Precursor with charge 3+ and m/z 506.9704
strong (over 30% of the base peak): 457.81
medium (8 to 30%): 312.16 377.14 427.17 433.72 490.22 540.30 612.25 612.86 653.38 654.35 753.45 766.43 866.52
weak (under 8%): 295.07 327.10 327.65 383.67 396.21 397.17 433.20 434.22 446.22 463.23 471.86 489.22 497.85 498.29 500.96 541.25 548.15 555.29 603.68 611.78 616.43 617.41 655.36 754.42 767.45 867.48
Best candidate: (tmtpro)-SYVVLLLDHR
Match confidence: 0.80
Not ruled out: (tmtpro)-SYVVLLIDHR [0.20]
I/L variants: identical fragment masses.
Measured neutral mass: 1517.889 Da
Fragment matches (best match): 753.45 (b4), 654.35 (b3), 653.38 (y5), 540.30 (y4), 312.16 (y2), 866.52 (b5), 427.17 (y3), 490.22 (b6++), 766.43 (y6), 754.42 (b4 isotope), 383.67 (y6++), 555.29 (b2), 433.20 (y7++), 327.10 (y5++), 541.25 (y4 isotope), 655.36 (b3 isotope), 767.45 (y6 isotope), 867.48 (b5 isotope)

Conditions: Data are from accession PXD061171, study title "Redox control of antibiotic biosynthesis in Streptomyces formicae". The sample was sourced from Streptomyces formicae. Sample conditions: material: whole-cell biomass; medium: SFM agar; time: 5 days growth. The protease here was trypsin. The instrument in this experiment was Orbitrap Eclipse; ions were fragmented by CID. Fragments were measured at unit resolution, so match them within 0.5 m/z.